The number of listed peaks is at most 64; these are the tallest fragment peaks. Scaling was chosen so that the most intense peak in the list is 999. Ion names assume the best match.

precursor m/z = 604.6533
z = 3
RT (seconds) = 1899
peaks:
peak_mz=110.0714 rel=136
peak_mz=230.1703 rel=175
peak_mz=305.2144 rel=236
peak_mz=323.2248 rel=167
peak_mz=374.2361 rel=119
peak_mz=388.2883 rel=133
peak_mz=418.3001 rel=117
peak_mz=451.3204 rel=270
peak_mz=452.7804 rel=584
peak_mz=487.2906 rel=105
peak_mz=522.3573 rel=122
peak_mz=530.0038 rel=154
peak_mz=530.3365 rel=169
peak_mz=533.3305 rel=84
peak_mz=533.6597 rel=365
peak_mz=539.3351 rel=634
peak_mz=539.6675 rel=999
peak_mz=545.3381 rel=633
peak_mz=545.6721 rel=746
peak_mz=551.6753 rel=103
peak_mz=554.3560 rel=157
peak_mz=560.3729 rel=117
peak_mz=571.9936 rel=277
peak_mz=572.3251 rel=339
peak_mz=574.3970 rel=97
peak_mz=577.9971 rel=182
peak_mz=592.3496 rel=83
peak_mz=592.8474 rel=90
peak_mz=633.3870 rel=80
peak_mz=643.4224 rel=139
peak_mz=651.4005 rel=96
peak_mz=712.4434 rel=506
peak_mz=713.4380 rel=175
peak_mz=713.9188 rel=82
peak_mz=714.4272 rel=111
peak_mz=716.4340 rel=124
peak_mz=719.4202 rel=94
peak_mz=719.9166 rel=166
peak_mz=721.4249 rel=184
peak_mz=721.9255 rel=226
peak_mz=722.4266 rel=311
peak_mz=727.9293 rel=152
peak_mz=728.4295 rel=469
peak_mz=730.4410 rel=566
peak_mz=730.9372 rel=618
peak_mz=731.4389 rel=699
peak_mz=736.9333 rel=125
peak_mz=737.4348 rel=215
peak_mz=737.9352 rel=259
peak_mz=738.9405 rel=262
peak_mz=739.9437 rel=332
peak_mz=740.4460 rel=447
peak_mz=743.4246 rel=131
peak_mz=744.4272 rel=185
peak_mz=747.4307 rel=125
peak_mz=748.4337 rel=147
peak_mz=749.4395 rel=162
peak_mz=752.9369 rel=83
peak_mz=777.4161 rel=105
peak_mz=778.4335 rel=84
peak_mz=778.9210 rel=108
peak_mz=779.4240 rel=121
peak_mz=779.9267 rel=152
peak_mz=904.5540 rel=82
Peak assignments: 305.2144: whole tag, 418.3001: b1+, 451.3204: y1+, 452.7804: y5++, 487.2906: y6-H3PO4++, 522.3573: y2+, 571.9936: prec-H3PO4+++, 572.3251: prec-H3PO4+++ 13C, 574.3970: b2+, 633.3870: y3-H2O+, 643.4224: b3-H3PO4+, 651.4005: y3+, 904.5540: y5+
Leading candidate: [+304.2071]-IRS[+79.9663]S[+79.9663]PREAK[+304.2071] (90%)
PTMs: a TMTpro tag on the N-terminus, phosphorylation on S3, phosphorylation on S4 and a TMTpro tag on K9
Chemical formula: C59[13C]14H130N18[15N]4O26P2
Calculated mass: 1810.9353 Da
Intensity explained: 17%
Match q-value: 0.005
From protein: Nuclear ubiquitous casein and cyclin-dependent kinase substrate 1 (NUCKS1, Q9H1E3)
Position in protein: 37-45

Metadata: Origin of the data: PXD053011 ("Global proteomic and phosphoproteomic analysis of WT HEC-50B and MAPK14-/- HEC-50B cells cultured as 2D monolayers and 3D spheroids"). organism=Homo sapiens. Sample conditions: strain: HEC-50B; material: cells; time: 12 days culture; extract: phosphopeptides (Fe-NTA enrichment); mixed conditions: wild type and MAPK14 knockout, 2D monolayer and 3D spheroid; fraction: 2. The digesting enzyme was trypsin. Instrument: Orbitrap Exploris 480 (fragmentation by HCD).